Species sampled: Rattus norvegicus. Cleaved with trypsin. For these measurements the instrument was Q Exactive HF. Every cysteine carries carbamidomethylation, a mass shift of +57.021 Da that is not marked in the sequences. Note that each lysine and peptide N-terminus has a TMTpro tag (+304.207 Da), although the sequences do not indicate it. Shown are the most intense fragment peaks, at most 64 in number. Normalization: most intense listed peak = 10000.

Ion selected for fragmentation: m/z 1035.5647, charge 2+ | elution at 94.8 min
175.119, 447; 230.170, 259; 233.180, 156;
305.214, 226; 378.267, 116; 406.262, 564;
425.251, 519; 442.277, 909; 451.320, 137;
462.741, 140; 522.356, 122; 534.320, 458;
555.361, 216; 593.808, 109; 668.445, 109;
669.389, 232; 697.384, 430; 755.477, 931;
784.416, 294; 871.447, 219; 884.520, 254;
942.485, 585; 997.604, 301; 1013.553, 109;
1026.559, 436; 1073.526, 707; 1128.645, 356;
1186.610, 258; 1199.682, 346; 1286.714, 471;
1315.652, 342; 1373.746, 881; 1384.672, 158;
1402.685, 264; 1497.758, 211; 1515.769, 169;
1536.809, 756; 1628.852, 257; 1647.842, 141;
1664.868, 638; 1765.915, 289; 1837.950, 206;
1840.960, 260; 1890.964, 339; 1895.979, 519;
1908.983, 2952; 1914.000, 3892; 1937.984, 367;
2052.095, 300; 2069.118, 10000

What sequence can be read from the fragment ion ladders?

The precursor's neutral mass is 2069.115 Da, given m/z 1035.5647 and charge 2+.

We read the y series from the C-terminus, starting from water plus a proton (19.018):
y1 175.119: +156.101 = R
y 442.277: +267.158 = an open gap
y 555.361: +113.084 = L/I
y 668.445: +113.084 = L/I
y 755.477: +87.032 = S
y 884.520: +129.043 = E
y 997.604: +113.084 = L/I
y 1128.645: +131.041 = M
y 1199.682: +71.037 = A
y 1286.714: +87.032 = S
y 1373.746: +87.032 = S
y 1536.809: +163.063 = Y
y 1664.868: +128.059 = Q
Final y -> MH+: 405.25 = T with the terminal +304.21

b series, N-terminal end first, starting from the mass of a proton (1.007):
b1 406.262: +405.255 = T with the terminal +304.21
b2 534.320: +128.058 = Q
b3 697.384: +163.064 = Y
b4 784.416: +87.032 = S
b5 871.447: +87.031 = S
b6 942.485: +71.038 = A
b7 1073.526: +131.041 = M
b8 1186.610: +113.084 = L/I
b9 1315.652: +129.042 = E
b10 1402.685: +87.033 = S
b11 1515.769: +113.084 = L/I
b12 1628.852: +113.083 = L/I

From these steps alone: TQYSSAMLESLL[gap 267.158]R. L is written for L/I.

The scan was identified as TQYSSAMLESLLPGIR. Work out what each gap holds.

PGI accounts for the 267.158 gap (calc. 267.158).
The whole peptide comes to 2069.115 Da, against 2069.115 measured.

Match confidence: high, 99%
Peak assignments: y1 at 175.119; intact tag at 305.214; a1 at 378.267; b1 at 406.262; y4-NH3 at 425.251; y4 at 442.277; b2 at 534.320; y5 at 555.361; y6 at 668.445; a3 at 669.389; b3 at 697.384; y7 at 755.477; b4 at 784.416; b5 at 871.447; y8 at 884.520; b6 at 942.485; y9 at 997.604; p-H2O^2+ at 1026.559; b7 at 1073.526; y10 at 1128.645; b8 at 1186.610; y11 at 1199.682; y12 at 1286.714; b9 at 1315.652; y13 at 1373.746; b10-H2O at 1384.672; b10 at 1402.685; b11-H2O at 1497.758; b11 at 1515.769; y14 at 1536.809; b12 at 1628.852; y15-NH3 at 1647.842; y15 at 1664.868; b14-NH3 at 1765.915